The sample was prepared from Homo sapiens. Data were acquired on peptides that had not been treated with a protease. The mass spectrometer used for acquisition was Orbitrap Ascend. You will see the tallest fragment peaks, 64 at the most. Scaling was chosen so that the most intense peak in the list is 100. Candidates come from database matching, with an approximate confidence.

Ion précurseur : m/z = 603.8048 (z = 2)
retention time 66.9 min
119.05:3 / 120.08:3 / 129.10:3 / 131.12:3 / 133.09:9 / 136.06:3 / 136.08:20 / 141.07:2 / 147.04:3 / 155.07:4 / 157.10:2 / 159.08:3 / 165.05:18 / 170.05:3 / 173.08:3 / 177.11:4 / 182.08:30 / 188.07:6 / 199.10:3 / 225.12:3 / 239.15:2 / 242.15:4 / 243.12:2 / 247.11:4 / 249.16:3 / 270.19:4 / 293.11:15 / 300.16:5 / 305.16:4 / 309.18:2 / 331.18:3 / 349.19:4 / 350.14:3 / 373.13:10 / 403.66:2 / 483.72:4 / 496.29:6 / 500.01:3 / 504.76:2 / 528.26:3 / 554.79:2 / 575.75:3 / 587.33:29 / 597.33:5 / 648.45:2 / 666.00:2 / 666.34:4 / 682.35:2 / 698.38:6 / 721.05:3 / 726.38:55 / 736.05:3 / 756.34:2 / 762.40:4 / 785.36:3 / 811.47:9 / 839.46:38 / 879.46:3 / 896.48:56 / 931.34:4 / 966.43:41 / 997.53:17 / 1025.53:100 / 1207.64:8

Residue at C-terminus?
Tyrosine (Y).

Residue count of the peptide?
A total of 10 residues.

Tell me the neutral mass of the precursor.
Take the m/z, subtract 1.00728, multiply what remains by 2, and you get 1205.595 Da.

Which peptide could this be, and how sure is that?
RLPETELGEY (confidence 99%)

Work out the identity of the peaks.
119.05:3 unknown / 120.08:3 unknown / 129.10:3 unknown / 131.12:3 unknown / 133.09:9 unknown / 136.06:3 unknown / 136.08:20 imm(Y) / 141.07:2 unknown / 147.04:3 unknown / 155.07:4 unknown / 157.10:2 unknown / 159.08:3 unknown / 165.05:18 unknown / 170.05:3 unknown / 173.08:3 unknown / 177.11:4 unknown / 182.08:30 y1 / 188.07:6 unknown / 199.10:3 unknown / 225.12:3 unknown / 239.15:2 unknown / 242.15:4 unknown / 243.12:2 unknown / 247.11:4 unknown / 249.16:3 unknown / 270.19:4 b2 / 293.11:15 y2-H2O / 300.16:5 int(ELG) / 305.16:4 unknown / 309.18:2 unknown / 331.18:3 unknown / 349.19:4 unknown / 350.14:3 y3-H2O / 373.13:10 unknown / 403.66:2 unknown / 483.72:4 unknown / 496.29:6 b4 / 500.01:3 unknown / 504.76:2 unknown / 528.26:3 unknown / 554.79:2 unknown / 575.75:3 unknown / 587.33:29 unknown / 597.33:5 b5 / 648.45:2 unknown / 666.00:2 unknown / 666.34:4 unknown / 682.35:2 unknown / 698.38:6 a6 / 721.05:3 unknown / 726.38:55 b6 / 736.05:3 unknown / 756.34:2 unknown / 762.40:4 unknown / 785.36:3 unknown / 811.47:9 a7 / 839.46:38 b7 / 879.46:3 b8-NH3 / 896.48:56 b8 / 931.34:4 unknown / 966.43:41 unknown / 997.53:17 a9 / 1025.53:100 b9 / 1207.64:8 unknown

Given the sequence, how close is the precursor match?
The expected m/z is 603.8037, making the error +1.8 ppm.

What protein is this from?
Ubiquitin-like protein 7 (UBL7, Q96S82), residues 24 to 33.

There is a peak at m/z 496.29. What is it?
m/z 496.29 is due to b4, that is, the first 4 residues (RLPE), charge 1+.

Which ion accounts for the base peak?
What appears at m/z 1025.53 is b9, namely the first 9 residues (RLPETELGE), charge 1+.